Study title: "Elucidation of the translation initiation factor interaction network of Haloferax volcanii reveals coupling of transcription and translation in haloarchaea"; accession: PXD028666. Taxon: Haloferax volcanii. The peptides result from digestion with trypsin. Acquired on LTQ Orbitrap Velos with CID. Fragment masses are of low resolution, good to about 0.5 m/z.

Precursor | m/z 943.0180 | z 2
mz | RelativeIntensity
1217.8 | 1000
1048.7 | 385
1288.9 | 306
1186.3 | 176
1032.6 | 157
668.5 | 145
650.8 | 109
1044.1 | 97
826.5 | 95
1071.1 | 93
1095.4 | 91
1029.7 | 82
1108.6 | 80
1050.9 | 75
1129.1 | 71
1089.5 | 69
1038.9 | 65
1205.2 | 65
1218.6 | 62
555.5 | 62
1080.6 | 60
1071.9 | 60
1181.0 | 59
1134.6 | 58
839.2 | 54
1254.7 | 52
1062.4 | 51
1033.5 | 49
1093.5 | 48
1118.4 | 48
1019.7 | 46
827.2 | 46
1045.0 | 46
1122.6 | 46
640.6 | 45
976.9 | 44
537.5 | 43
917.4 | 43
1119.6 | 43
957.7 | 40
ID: LIGEALAPYPDDLVVATK
Assignment confidence: 0.60
Measured neutral mass: 1884.021 Da
Annotation: a7+ = 640.6; b7+ = 668.5; y9+ = 957.7; b11-H2O+ = 1122.6; y11+ = 1217.8; y11+ iso1 = 1218.6; y12+ = 1288.9